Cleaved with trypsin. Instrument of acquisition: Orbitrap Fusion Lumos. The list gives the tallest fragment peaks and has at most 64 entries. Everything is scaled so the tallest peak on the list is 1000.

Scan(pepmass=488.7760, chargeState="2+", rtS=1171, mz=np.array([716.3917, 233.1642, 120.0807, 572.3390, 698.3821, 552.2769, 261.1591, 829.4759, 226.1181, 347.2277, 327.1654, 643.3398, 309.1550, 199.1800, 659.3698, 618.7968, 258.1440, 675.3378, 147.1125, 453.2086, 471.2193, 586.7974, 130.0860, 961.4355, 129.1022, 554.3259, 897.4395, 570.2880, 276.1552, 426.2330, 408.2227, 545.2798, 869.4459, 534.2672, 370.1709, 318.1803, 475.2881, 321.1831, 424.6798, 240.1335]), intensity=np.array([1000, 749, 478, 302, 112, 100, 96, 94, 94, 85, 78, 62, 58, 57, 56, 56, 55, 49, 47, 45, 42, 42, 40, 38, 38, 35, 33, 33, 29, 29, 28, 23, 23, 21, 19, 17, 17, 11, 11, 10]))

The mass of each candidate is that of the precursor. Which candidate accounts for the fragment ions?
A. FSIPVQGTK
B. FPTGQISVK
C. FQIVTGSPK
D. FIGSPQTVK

FIGSPQTVK, labeled D.

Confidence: secure, 99%
Identified fragments: 147.1125: y1, 347.2277: y3, 475.2881: y4, 572.3390: y5, 659.3698: y6, 716.3917: y7, 829.4759: y8, 261.1591: b2, 318.1803: b3, 129.1022: y1-H2O, 130.0860: y1-NH3, 554.3259: y5-H2O, 321.1831: y6-H2O(2+), 698.3821: y7-H2O, 233.1642: a2, 226.1181: internal PQ, 240.1335: internal IGS-H2O, 258.1440: internal IGS, 309.1550: internal PQT-H2O, 327.1654: internal PQT, 370.1709: internal GSPQ, 426.2330: internal PQTV, 120.0807: F immonium